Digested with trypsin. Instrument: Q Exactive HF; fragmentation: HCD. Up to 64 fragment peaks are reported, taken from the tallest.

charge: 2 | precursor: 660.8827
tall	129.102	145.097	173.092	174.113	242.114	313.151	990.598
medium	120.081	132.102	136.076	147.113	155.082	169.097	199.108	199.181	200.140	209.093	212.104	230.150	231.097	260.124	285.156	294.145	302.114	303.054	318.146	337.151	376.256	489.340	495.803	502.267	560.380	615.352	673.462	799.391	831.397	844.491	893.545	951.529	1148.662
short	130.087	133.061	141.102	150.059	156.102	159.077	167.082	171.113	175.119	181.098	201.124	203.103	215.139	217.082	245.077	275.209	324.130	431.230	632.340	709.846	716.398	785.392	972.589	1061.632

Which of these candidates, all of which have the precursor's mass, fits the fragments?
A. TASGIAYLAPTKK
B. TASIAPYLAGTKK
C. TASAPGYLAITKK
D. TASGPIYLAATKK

C - TASAPGYLAITKK.

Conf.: 99%
Annotated peaks: y1-H2O+ (129.10) | y1-NH3+ (130.09) | Imm-Y (136.08) | int(AP-CO) (141.10) | a2+ (145.10) | y1+ (147.11) | b2-H2O+ (155.08) | int(AS) (159.08) | int(AP) (169.10) | b2+ (173.09) | int(IT) (215.14) | int(TK) (230.15) | b3-H2O+ (242.11) | b3+ (260.12) | y2+ (275.21) | b4-H2O+ (313.15) | int(PGY) (318.15) | y3+ (376.26) | int(PGYL) (431.23) | y4+ (489.34) | y9++ (495.80) | int(PGYLA) (502.27) | y5+ (560.38) | int(PGYLAI) (615.35) | y6+ (673.46) | y8+ (893.55) | y9-H2O+ (972.59) | y9+ (990.60) | y10+ (1061.63) | y11+ (1148.66)